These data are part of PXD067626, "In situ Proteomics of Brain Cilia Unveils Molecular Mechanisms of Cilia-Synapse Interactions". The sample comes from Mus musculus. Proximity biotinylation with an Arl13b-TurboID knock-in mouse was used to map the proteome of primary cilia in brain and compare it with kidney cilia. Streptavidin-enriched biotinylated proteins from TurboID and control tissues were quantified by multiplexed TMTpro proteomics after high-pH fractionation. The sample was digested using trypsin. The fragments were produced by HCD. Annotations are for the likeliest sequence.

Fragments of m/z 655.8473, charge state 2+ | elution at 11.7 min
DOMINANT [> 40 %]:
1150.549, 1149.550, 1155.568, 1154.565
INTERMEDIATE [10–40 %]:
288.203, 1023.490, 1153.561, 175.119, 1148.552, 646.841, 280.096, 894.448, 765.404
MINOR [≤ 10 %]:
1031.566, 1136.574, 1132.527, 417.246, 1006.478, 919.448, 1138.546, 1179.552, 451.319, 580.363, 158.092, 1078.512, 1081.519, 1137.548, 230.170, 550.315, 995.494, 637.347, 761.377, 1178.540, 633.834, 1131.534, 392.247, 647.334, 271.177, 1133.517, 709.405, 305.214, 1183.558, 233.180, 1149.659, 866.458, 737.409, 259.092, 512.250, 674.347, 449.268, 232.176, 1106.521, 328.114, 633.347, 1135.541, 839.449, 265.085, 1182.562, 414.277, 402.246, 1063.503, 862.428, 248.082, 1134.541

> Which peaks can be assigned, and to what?
175.119 y1 +R, 288.203 y2 +L, 417.246 y3 +E, 674.347 y5 +QE, 761.377 y6 +S, 862.428 y7 +T, 919.448 y8 +G, 392.247 b1 +[TMTpro]-S, 449.268 b2 +G, 550.315 b3 +T, 637.347 b4 +S, 765.404 b5 +Q, 894.448 b6 +E, 1023.490 b7 +E, 1136.574 b8 +L, 158.092 y1-NH3, 271.177 y2-NH3, 737.409 a5, 866.458 a6, 995.494 a7, 646.841 prec-H2O 2+, 647.334 prec-NH3 2+, 305.214 whole tag

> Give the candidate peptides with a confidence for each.
[TMTpro]-SGTSQEELR - very strong, 99%

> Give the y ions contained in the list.
y1, y2, y3, y5, y6, y7 and y8.

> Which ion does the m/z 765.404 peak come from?
m/z 765.404: b5, the first 5 residues (SGTSQ), charge 1+.